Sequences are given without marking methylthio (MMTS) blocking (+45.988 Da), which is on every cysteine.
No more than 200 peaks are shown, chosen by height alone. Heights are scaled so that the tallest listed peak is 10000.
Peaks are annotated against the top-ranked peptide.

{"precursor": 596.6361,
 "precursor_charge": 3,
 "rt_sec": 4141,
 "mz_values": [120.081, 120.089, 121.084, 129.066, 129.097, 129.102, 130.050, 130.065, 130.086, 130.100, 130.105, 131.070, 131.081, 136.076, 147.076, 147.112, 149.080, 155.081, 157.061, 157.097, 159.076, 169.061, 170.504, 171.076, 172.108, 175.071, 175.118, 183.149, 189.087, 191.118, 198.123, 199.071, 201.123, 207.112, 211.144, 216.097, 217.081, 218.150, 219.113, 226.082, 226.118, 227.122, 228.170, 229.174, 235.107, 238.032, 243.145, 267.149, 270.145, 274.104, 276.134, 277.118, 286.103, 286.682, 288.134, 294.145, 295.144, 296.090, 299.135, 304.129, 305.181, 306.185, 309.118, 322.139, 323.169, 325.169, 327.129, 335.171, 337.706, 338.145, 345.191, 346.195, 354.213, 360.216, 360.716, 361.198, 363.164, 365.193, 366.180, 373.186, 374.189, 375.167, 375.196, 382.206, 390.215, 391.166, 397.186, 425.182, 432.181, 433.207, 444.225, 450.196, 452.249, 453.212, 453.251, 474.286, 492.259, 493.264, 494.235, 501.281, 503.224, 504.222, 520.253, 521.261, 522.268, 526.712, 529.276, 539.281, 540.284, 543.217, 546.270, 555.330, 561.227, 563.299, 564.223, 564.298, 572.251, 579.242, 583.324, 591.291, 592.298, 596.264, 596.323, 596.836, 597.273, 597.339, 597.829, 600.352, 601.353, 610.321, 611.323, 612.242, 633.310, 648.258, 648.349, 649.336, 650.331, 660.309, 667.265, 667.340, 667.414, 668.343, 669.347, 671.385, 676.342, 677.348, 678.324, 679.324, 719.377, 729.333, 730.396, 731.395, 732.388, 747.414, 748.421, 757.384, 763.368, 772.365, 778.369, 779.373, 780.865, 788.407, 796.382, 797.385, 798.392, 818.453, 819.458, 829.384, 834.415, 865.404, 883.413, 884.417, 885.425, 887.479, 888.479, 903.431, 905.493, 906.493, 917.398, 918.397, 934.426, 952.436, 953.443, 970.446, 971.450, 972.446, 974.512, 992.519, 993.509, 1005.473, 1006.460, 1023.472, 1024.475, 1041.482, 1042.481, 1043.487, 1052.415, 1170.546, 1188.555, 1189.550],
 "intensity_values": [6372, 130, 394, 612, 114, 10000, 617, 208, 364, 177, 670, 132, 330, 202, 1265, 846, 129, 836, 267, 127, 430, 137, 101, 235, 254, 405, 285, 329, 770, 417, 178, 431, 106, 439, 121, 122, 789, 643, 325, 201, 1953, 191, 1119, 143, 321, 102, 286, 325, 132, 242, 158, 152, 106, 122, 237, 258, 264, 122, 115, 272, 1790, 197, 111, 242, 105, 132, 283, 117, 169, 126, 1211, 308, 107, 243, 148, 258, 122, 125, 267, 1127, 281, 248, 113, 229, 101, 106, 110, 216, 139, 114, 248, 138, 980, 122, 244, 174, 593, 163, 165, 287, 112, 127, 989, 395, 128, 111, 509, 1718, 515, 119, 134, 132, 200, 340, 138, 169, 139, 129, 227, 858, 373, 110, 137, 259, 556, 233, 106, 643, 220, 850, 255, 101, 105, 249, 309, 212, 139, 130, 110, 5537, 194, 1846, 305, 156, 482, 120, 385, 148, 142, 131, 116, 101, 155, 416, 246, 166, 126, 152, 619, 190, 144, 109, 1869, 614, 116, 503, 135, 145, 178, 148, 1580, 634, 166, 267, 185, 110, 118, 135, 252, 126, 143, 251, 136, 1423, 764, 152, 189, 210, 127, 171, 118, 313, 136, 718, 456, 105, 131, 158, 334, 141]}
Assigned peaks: 147.112 is y1 | 218.150 is y2 | 305.181 is y3 | 452.249 is y4 | 539.281 is y5 | 270.145 is y5 2+ | 610.321 is y6 | 667.340 is y7 | 796.382 is y8 | 883.413 is y9 | 970.446 is y10 | 1041.482 is y11 | 1188.555 is y12 | 780.865 is y16 2+ | 228.170 is b2 | 600.352 is b6 | 747.414 is b7 | 818.453 is b8 | 905.493 is b9 | 992.519 is b10 | 129.102 is y1-H2O | 130.086 is y1-NH3 | 201.123 is y2-NH3 | 325.169 is y7-H2O 2+ | 778.369 is y8-H2O | 865.404 is y9-H2O | 433.207 is y9-H2O 2+ | 952.436 is y10-H2O | 1023.472 is y11-H2O | 1170.546 is y12-H2O | 211.144 is b2-NH3 | 583.324 is b6-NH3 | 730.396 is b7-NH3 | 887.479 is b9-H2O | 974.512 is b10-H2O | 660.309 is b14-NH3 2+ | 129.066 is internal-GA | 131.081 is internal-AS-CO | 147.076 is internal-SS-CO | 155.081 is internal-PG | 157.061 is internal-SS-H2O | 159.076 is internal-AS | 175.071 is internal-SS | 189.087 is internal-SE-CO | 191.118 is internal-AF-CO | 199.071 is internal-SE-H2O | 207.112 is internal-SF-CO | 216.097 is internal-GAS | 217.081 is internal-SE | 219.113 is internal-AF | 226.118 is internal-PGA | 235.107 is internal-SF | 267.149 is internal-FF-CO | 274.104 is internal-SEG | 276.134 is internal-GAF | 295.144 is internal-FF | 304.129 is internal-SFS-H2O | 322.139 is internal-SFS | 354.213 is internal-KPGA | 363.164 is internal-GASF | 366.180 is internal-AFF | 373.186 is internal-PGAF | 453.212 is internal-FFAS | 520.253 is internal-PGAFF | 591.291 is internal-PGAFFA | 120.081 is imm F | 121.084 is imm F isotope | 227.122 is internal-PGA isotope | 229.174 is b2 isotope | 306.185 is y3 isotope | 374.189 is internal-PGAF isotope | 375.196 is internal-PGAF 2nd isotope | 453.251 is y4 isotope | 521.261 is internal-PGAFF isotope | 522.268 is internal-PGAFF 2nd isotope | 540.284 is y5 isotope | 592.298 is internal-PGAFFA isotope | 601.353 is b6 isotope | 611.323 is y6 isotope | 668.343 is y7 isotope | 669.347 is y7 2nd isotope | 731.395 is b7-NH3 isotope | 748.421 is b7 isotope | 779.373 is y8-H2O isotope | 797.385 is y8 isotope | 798.392 is y8 2nd isotope | 819.458 is b8 isotope | 884.417 is y9 isotope | 885.425 is y9 2nd isotope | 888.479 is b9-H2O isotope | 906.493 is b9 isotope | 953.443 is y10-H2O isotope | 971.450 is y10 isotope | 972.446 is y10 2nd isotope | 1024.475 is y11-H2O isotope | 1042.481 is y11 isotope | 1043.487 is y11 2nd isotope | 1189.550 is y12 isotope
Top hit: VKPGAFFASSEGASFSAK [99%]
Precursor error: -1.4 ppm; Explained intensity: 76%; Bonds covered: 13 of 17; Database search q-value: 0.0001; Precursor neutral mass: 1786.886 Da

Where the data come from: Organism(s): Marchantia polymorpha. The digestion used trypsin. The instrument was Orbitrap Exploris 480, and the fragmentation method was HCD.